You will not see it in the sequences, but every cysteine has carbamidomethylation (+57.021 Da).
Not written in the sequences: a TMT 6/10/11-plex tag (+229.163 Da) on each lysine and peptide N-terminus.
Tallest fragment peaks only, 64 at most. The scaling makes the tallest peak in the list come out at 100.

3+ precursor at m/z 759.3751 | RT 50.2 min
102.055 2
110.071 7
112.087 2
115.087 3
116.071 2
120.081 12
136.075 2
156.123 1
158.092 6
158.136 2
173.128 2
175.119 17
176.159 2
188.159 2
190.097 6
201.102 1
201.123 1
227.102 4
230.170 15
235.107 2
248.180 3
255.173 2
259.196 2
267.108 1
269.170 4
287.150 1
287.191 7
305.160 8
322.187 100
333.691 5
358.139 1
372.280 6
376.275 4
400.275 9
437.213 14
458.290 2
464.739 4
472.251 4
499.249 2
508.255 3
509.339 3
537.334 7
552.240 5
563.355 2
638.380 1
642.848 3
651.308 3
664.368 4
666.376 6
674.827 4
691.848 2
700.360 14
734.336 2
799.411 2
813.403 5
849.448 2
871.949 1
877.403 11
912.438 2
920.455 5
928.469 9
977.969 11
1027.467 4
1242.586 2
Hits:
1. GLHEFDSLRDPEVN[Deamidated]DFR (high, 99%)
Elemental formula: C97[13C]4H151N26[15N]O33 | Error: -1.6 ppm | Bonds covered: 13 of 16 | Residues whose order the peaks leave open: F5-D6, L8-R9, P11-E12
Fragment annotation:
y1	175.119
y2	322.187
y3	437.213
y4	552.240
y5	651.308
y7	877.403
y11²⁺	674.827
b1	287.191
b2	400.275
b3	537.334
b3²⁺	269.170
b4	666.376
b4²⁺	333.691
b6	928.469
b6²⁺	464.739
b7²⁺	508.255
b9²⁺	642.848
b10²⁺	700.360
b12²⁺	813.403
b14²⁺	920.455
b15²⁺	977.969
y1-NH3	158.092
y2-NH3	305.160
b7-H2O²⁺	499.249
b10-NH3²⁺	691.848
a1	259.196
a2	372.280
a3	509.339
a4	638.380
internal SL-CO	173.128
internal SL	201.123
internal PE	227.102
internal HE	267.108
internal DSLR	472.251
immonium E	102.055
immonium H	110.071
immonium R-NH3	112.087
immonium F	120.081
whole tag	230.170

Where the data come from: Organism(s): Mus musculus. Sample conditions: material: CD4+ T cell blasts; extract: streptavidin affinity purification; mixed: p110δ-AviTag vs control pull-down, unstimulated vs TCR-stimulated. Proteins were proteolysed with trypsin. Spectra were recorded on Q Exactive Plus using HCD fragmentation.